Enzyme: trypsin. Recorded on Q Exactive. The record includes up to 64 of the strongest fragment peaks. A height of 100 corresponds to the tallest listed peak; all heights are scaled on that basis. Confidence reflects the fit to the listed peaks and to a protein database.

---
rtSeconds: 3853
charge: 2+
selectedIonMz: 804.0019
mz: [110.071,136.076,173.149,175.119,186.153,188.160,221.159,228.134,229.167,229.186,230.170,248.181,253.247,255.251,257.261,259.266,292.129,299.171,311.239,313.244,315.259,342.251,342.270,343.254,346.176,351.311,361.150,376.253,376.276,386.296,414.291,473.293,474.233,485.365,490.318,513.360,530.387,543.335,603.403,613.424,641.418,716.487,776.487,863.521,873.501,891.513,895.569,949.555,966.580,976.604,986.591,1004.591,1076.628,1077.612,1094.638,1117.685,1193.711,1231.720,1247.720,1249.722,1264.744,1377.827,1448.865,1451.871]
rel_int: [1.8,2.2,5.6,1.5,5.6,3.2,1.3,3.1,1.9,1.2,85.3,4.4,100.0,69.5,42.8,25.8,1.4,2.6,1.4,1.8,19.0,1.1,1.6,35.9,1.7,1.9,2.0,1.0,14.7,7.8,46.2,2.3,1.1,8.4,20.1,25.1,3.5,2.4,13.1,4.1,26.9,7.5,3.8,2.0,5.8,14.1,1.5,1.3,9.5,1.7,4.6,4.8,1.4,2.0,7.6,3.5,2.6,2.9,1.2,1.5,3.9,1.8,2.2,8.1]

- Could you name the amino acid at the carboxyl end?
  The residue is lysine (K).

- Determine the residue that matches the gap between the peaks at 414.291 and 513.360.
  The gap amounts to 99.069; the matching residue is valine (V) at residue mass 99.068.

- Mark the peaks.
  136.08: Y immonium
228.13: int VQ
230.17: cleaved tag
292.13: int QY
299.17: int AVQ
315.26: a1
343.25: b1
376.28: y1
386.30: a2
414.29: b2
473.29: y2-NH3
485.37: a3
490.32: y2
513.36: b3
603.40: y3
613.42: a4
641.42: b4
716.49: y4
863.52: a6
873.50: b6-H2O
891.51: b6
949.56: y6-NH3
966.58: y6
976.60: a7
986.59: b7-H2O
1004.59: b7
1076.63: y7-H2O
1077.61: y7-NH3
1094.64: y7
1117.69: b8
1193.71: y8
1231.72: b9
1247.72: y9-NH3
1264.74: y9

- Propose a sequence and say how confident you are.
  [TMT6plex]-LAVQYSLLNK[TMT6plex], secure, 99%

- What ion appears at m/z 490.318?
  m/z 490.318 corresponds to y2, i.e. the last 2 residues (NK), charge 1+.

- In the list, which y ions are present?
  y1, y2, y3, y4, y6, y7, y8 and y9.